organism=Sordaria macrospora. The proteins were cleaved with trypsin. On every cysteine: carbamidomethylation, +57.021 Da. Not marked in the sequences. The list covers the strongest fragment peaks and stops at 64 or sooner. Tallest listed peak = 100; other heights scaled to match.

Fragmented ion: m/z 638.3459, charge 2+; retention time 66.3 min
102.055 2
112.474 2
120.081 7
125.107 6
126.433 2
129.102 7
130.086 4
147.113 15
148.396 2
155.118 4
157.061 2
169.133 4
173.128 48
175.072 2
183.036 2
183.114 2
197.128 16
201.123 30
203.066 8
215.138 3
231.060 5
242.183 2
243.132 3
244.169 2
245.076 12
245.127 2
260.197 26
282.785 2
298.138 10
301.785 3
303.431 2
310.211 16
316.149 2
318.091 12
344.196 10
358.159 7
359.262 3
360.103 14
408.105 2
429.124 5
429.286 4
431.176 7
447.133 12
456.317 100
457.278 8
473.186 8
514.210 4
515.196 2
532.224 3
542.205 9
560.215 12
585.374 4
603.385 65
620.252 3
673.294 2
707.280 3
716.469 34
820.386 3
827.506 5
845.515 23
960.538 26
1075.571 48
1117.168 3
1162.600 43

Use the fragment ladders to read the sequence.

The precursor has m/z 638.3459 and charge 2+, which gives a neutral mass of 1274.677 Da.

Reading the y ions from the C-terminus, with water plus a proton (19.018) as the start:
y1 147.113: +128.095 = K
y2 260.197: +113.084 = L/I
y3 359.262: +99.065 = V
y4 456.317: +97.055 = P
y5 603.385: +147.068 = F
y6 716.469: +113.084 = L/I
y7 845.515: +129.046 = E
y8 960.538: +115.023 = D
y9 1075.571: +115.033 = D
y10 1162.600: +87.029 = S
Step from the final y ion to the whole peptide (MH+): 113.08 = L/I

b ions in order from the N-terminus, measured from a proton (1.007):
b2 201.123: +200.116 = a mass that would fit L/I + S, or T + V
b3 316.149: +115.026 = D
b4 431.176: +115.027 = D
b5 560.215: +129.039 = E
b6 673.294: +113.079 = L/I

Calculated mass 1274.676 Da; matched peptide LSDDEIFPVIK. The masses do not tell L from I, so that choice is not read from the ladders.

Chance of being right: 99%
Peaks accounted for: 147.11 -> y1; 260.20 -> y2; 359.26 -> y3; 456.32 -> y4; 603.39 -> y5; 716.47 -> y6; 845.52 -> y7; 960.54 -> y8; 1075.57 -> y9; 1162.60 -> y10; 201.12 -> b2; 316.15 -> b3; 431.18 -> b4; 560.22 -> b5; 673.29 -> b6; 129.10 -> y1-H2O; 130.09 -> y1-NH3; 827.51 -> y7-H2O; 183.11 -> b2-H2O; 298.14 -> b3-H2O; 542.21 -> b5-H2O; 173.13 -> a2; 532.22 -> a5; 169.13 -> internal-PV-CO; 175.07 -> internal-SD-CO; 197.13 -> internal-PV; 203.07 -> internal-SD; 215.14 -> internal-EI-CO; 231.06 -> internal-DD; 243.13 -> internal-EI; 245.08 -> internal-DE; 245.13 -> internal-FP; 310.21 -> internal-PVI; 318.09 -> internal-SDD; 344.20 -> internal-FPV; 358.16 -> internal-DEI; 360.10 -> internal-DDE; 447.13 -> internal-SDDE; 457.28 -> internal-IFPV; 473.19 -> internal-DDEI; 102.06 -> imm E; 120.08 -> imm F